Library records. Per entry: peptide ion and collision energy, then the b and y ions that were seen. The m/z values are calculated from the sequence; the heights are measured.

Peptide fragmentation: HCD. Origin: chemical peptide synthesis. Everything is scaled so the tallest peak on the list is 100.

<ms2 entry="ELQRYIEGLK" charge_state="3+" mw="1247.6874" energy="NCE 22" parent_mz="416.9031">
<moz>147.1128 243.1339 260.1969 280.1761 317.2183 439.7584 446.2609 466.7455 503.7876 559.3450 560.3297 690.3569 722.4083</moz>
<relInt>19.6 6.4 4.9 2.6 27.9 48.5 100.0 3.8 46.1 16.1 8.7 3.4 3.7</relInt>
<label>"y1" "b2" "y2" "y5++" "y3" "y7++" "y4" "b7++" "y8++" "y5" "y9++" "b5" "y6"</label>
</ms2>

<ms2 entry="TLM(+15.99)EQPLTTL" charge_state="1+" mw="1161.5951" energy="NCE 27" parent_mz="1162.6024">
<moz>215.1390 233.1496 334.1973 362.1744 447.2813 491.2170 544.3341 619.2756 672.3926 716.3284 801.4352 829.4124 930.4601 948.4706 1031.5078</moz>
<relInt>0.8 0.5 4.4 6.6 0.6 9.7 100.0 38.2 7.8 8.2 4.0 22.8 21.6 3.0 10.3</relInt>
<label>"b2" "y2" "y3" "b3" "y4" "b4" "y5" "b5" "y6" "b6" "y7" "b7" "b8" "y8" "b9"</label>
</ms2>

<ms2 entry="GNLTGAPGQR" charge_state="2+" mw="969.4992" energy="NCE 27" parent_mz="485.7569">
<moz>172.0717 175.1190 285.1557 343.6826 360.1990 386.2034 400.2247 457.2462 457.2518 514.2620 528.2889 585.3104 668.3362 686.3580 799.4421</moz>
<relInt>53.1 4.6 17.2 1.3 2.1 13.0 5.7 69.1 69.1 4.1 13.5 100.0 2.2 98.5 10.3</relInt>
<label>"b2" "y1" "b3" "y7++" "y3" "b4" "y8++" "y9++" "y4" "b6" "y5" "y6" "b8" "y7" "y8"</label>
</ms2>

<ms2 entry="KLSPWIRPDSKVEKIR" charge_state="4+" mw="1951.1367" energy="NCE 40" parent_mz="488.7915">
<moz>175.1190 208.6526 242.1863 273.1739 288.2030 306.6788 322.7081 329.2183 386.7556 394.2206 416.2980 430.2716 441.2714 487.7851 509.6316 536.3115 541.9825 545.3406 547.3113 570.9932 590.8273 612.3504 614.3621 644.4090 654.8748 670.9041 763.9437 768.9303 772.5040 812.4701 855.9861 859.5359 974.5629 1071.6157 1180.6473</moz>
<relInt>91.3 1.3 12.2 4.1 31.0 0.4 13.7 5.5 6.9 0.5 71.5 31.2 0.6 0.7 3.3 18.5 40.7 100.0 4.2 4.2 1.9 2.7 11.4 60.0 1.4 44.0 81.5 1.4 2.3 43.0 14.0 14.2 2.0 13.4 4.1</relInt>
<label>"y1" "y3++" "b2" "y4++" "y2" "b5++" "y5++" "b3" "y6++" "b10+++" "y3" "y7++" "b7++" "y8++" "y12+++" "y9++" "y13+++" "y4" "b9++" "y14+++" "b10++" "b5" "y10++" "y5" "b11++" "y11++" "y12++" "b13++" "y6" "y13++" "y14++" "y7" "y8" "y9" "b10"</label>
</ms2>

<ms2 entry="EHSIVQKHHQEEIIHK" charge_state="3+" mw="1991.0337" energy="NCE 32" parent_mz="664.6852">
<moz>147.1128 267.1088 284.1717 517.2749 741.8578 763.4153 798.3999 819.9573 854.9419 863.4734 896.4836 923.4714 1033.5425</moz>
<relInt>9.9 80.6 56.0 30.5 11.6 29.9 13.5 11.3 36.7 100.0 10.8 8.8 15.1</relInt>
<label>"y1" "b2" "y2" "y8++" "b12++" "y12++" "b13++" "y13++" "b14++" "y14++" "y7" "b15++" "y8"</label>
</ms2>

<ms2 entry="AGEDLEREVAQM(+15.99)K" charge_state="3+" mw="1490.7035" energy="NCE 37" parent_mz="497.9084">
<moz>129.0659 147.1128 247.1256 258.1085 294.1482 373.1354 422.2068 439.2317 493.2439 503.7529 560.2950 592.3123 617.8085 682.3297 710.8405 771.3632 999.4742 1070.5112</moz>
<relInt>100.0 87.6 3.7 7.2 86.8 7.8 14.4 18.2 45.8 29.8 28.5 6.4 40.8 27.6 46.3 6.4 83.9 39.8</relInt>
<label>"b2" "y1" "y4++" "b3" "y2" "b4" "y3" "y7++" "y4" "y8++" "y9++" "y5" "y10++" "y11++" "y12++" "b7" "b9" "b10"</label>
</ms2>

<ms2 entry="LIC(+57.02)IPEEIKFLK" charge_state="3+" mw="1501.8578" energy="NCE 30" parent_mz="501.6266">
<moz>147.1128 227.1754 260.1969 387.2061 407.2653 502.2948 558.8368 597.3429 638.8521 695.3942 777.4869 906.5295 1003.5823</moz>
<relInt>9.4 11.3 4.3 4.6 0.8 100.0 5.9 1.0 13.8 4.5 2.6 2.3 20.8</relInt>
<label>"y1" "b2" "y2" "b3" "y3" "y8++" "y9++" "b5" "y10++" "y11++" "y6" "y7" "y8"</label>
</ms2>

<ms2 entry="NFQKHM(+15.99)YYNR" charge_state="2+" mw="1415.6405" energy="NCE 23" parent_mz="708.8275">
<moz>262.1186 390.1772 452.2252 518.2722 578.2719 615.2885 651.8060 762.3239 899.3829 1027.4778</moz>
<relInt>8.4 36.8 7.6 21.2 42.3 23.3 33.4 26.0 100.0 31.9</relInt>
<label>"b2" "b3" "y3" "b4" "y8++" "y4" "y9++" "y5" "y6" "y7"</label>
</ms2>

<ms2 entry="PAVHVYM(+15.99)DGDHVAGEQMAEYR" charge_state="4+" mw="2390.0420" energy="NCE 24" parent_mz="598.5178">
<moz>169.0972 175.1190 252.6501 268.1656 269.6346 334.1818 335.1549 338.1823 399.1842 405.2245 407.6995 413.5135 446.5363 465.2129 467.2249 470.2153 489.2225 504.2929 532.2367 538.2620 574.9229 577.2690 618.6030 619.7666 667.3562 669.3008 669.3025 685.2963 704.8193 733.3301 765.3370 789.3361 797.3610 797.8514 861.8807 926.4036 927.4009 944.3854 962.9194 983.4251 1054.4623</moz>
<relInt>2.3 4.7 1.9 1.9 8.1 7.4 8.0 26.2 3.8 7.8 1.8 7.0 4.8 5.8 35.8 12.1 4.0 9.1 15.4 100.0 23.7 5.3 9.0 13.7 2.6 42.0 42.0 10.3 7.8 6.6 5.2 4.3 7.7 36.6 52.5 7.6 7.1 3.1 2.4 2.4 2.7</relInt>
<label>"b2" "y1" "b5++" "b3" "y4++" "b6++" "y5++" "y2" "y6++" "b4" "b7++" "b11+++" "b12+++" "b8++" "y3" "b13+++" "b14+++" "b5" "b15+++" "y4" "b16+++" "y10++" "b17+++" "b11++" "b6" "b12++" "y5" "b19+++" "b13++" "b14++" "y20+++" "y14++" "y6" "b15++" "b16++" "y7" "b17++" "y16++" "b18++" "y8" "y9"</label>
</ms2>